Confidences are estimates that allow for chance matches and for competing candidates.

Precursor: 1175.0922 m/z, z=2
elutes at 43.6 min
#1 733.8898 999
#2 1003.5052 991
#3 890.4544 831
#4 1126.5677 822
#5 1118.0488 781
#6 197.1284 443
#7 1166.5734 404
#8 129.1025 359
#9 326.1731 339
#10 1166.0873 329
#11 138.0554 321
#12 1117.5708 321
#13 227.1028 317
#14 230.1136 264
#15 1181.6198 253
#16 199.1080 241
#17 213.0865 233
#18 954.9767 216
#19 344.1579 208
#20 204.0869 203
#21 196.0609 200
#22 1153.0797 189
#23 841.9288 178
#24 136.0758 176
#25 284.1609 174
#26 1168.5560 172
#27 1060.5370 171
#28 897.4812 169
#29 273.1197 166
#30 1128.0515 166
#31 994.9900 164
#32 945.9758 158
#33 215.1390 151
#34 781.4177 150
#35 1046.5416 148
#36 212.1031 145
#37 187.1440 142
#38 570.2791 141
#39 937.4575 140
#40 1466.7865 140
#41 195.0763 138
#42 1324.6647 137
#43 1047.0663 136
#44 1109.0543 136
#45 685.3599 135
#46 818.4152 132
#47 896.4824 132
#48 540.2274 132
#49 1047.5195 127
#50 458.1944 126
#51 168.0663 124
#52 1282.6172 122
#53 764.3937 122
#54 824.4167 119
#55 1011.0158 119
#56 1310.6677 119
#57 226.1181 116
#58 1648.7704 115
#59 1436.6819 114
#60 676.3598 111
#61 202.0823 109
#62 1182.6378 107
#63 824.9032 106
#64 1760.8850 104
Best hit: ITEPEPTDREREPLLNSAANP
Probability correct: 0.99
Modified residues: none; Molecular formula: C99H161N29O37; Bond coverage: 13 of 20; Stretches of unproven order: I1-T2, T7-D8, P13-N16, S17-A19
Ions assigned: 230.1136: y2, 896.4824: y9, 1181.6198: y11, 1310.6677: y12, 1466.7865: y13, 733.8898: y13 2+, 841.9288: y15 2+, 890.4544: y16 2+, 954.9767: y17 2+, 1003.5052: y18 2+, 215.1390: b2, 570.2791: b5, 1168.5560: b10, 1324.6647: b11, 945.9758: b16 2+, 1060.5370: b19 2+, 1117.5708: b20 2+, 212.1031: y2-H2O, 213.0865: y2-NH3, 781.4177: y8-H2O, 994.9900: y18-NH3 2+, 197.1284: b2-H2O, 326.1731: b3-H2O, 1436.6819: b12-NH3, 937.4575: b16-NH3 2+, 1109.0543: b20-NH3 2+, 187.1440: a2, 1166.0873: p-H2O 2+, 1166.5734: p-NH3 2+, 199.1080: int PT, 202.0823: int NS, 227.1028: int EP, 273.1197: int NSA, 344.1579: int NSAA, 540.2274: int PEPTD

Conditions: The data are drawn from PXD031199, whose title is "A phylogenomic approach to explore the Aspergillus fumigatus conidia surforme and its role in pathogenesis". Conditions of this sample: material: conidial surface peptides (trypsin shaving); medium: potato dextrose agar. Peptides were generated by digestion with trypsin. Analysis was carried out on Q Exactive HF.